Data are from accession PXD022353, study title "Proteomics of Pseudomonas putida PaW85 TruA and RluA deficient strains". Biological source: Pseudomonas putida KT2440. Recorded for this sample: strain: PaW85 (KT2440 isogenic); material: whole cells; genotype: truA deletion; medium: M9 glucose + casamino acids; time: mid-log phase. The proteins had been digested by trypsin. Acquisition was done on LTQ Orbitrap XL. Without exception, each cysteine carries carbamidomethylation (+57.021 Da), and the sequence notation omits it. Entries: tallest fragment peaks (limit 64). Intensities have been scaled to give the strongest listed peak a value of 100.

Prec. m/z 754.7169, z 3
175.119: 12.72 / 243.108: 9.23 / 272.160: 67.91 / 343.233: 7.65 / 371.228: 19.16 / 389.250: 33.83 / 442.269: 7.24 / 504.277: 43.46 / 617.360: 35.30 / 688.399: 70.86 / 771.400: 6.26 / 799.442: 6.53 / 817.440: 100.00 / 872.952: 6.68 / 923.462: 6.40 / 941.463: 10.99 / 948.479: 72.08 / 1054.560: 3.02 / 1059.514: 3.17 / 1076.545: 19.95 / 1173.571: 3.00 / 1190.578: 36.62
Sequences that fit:
* TGLVAGSGGASTLNQMEALDTLR	99%
Modified residues: none | Elemental formula: C93H160N28O35S | Calculated mass: 2261.1322 Da | Error: -1.5 ppm | Bond coverage: 13 of 22 | From protein: 3-oxoacyl-[acyl-carrier-protein] synthase 1 (fabB, Q88FC3) | Observed mass: 2261.129 Da
Matched peaks:
175.119: 12.72 y1 / 243.108: 9.23 int NQ / 272.160: 67.91 b3 / 343.233: 7.65 a4 / 371.228: 19.16 b4 / 389.250: 33.83 y3 / 442.269: 7.24 b5 / 504.277: 43.46 y4 / 617.360: 35.30 y5 / 688.399: 70.86 y6 / 771.400: 6.26 b10 / 799.442: 6.53 n/a / 817.440: 100.00 y7 / 872.952: 6.68 n/a / 923.462: 6.40 n/a / 941.463: 10.99 b12-H2O / 948.479: 72.08 y8 / 1054.560: 3.02 b13-H2O / 1059.514: 3.17 y9-NH3 / 1076.545: 19.95 y9 / 1173.571: 3.00 n/a / 1190.578: 36.62 y10